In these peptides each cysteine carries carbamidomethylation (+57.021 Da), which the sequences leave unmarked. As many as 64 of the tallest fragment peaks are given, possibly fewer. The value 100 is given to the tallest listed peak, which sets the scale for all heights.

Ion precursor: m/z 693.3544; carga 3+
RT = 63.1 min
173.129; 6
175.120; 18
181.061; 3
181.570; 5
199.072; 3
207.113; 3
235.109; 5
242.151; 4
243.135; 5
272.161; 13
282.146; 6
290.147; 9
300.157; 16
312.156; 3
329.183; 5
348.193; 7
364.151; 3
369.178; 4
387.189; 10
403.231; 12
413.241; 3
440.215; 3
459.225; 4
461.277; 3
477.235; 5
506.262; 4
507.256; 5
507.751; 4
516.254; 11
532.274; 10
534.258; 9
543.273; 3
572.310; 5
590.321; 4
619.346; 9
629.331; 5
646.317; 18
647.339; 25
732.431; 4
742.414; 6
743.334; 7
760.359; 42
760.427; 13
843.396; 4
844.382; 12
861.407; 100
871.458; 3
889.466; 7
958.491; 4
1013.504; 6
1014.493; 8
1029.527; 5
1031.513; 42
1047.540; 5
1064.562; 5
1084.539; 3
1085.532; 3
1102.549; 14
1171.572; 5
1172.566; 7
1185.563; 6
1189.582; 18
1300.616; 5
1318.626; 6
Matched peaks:
  175.120 y1
  207.113 int. SF-CO
  235.109 int. SF
  242.151 int. AK[Acetyl]
  243.135 int. LE
  272.161 a2
  282.146 b2-H2O
  290.147 y2
  300.157 b2
  329.183 int. SAK[Acetyl]
  348.193 int. SFL
  364.151 int. ESF
  369.178 b3-H2O
  387.189 b3
  403.231 y3
  461.277 int. SFLL
  477.235 int. ESFL
  506.262 a4
  507.256 y8-H2O 2+
  507.751 y8-NH3 2+
  532.274 y4
  534.258 b4
  619.346 a5
  629.331 b5-H2O
  646.317 y5
  647.339 b5
  732.431 a6
  742.414 b6-H2O
  743.334 y6-NH3
  760.359 y6
  760.427 b6
  843.396 y7-H2O
  844.382 y7-NH3
  861.407 y7
  871.458 b7-H2O
  889.466 b7
  958.491 b8-H2O
  1013.504 y8-H2O
  1014.493 y8-NH3
  1029.527 b9-H2O
  1031.513 y8
  1047.540 b9
  1084.539 y9-H2O
  1085.532 y9-NH3
  1102.549 y9
  1171.572 y10-H2O
  1172.566 y10-NH3
  1189.582 y10
  1300.616 y11-H2O
  1318.626 y11
Candidates:
1) K[Acetyl]ESFLLESAK[Acetyl]TNNELDR 0.80
2) [Acetyl]-KESFLLESAK[Acetyl]TNNELDR 0.05
The site of the modification is ambiguous.
Protein match: Anthranilate synthase component 1 (TRP2, P00899) | Position in protein: 58-74 | Organism: Saccharomyces cerevisiae | Observed mass: 2077.041 Da

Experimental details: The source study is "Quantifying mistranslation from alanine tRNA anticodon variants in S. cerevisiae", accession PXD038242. Source organism: Saccharomyces cerevisiae. Sample conditions: material: cells; medium: medium lacking leucine and uracil. The peptides come from proteins digested with trypsin. The peptide ions were fragmented by HCD; the mass spectrometer was Orbitrap Eclipse.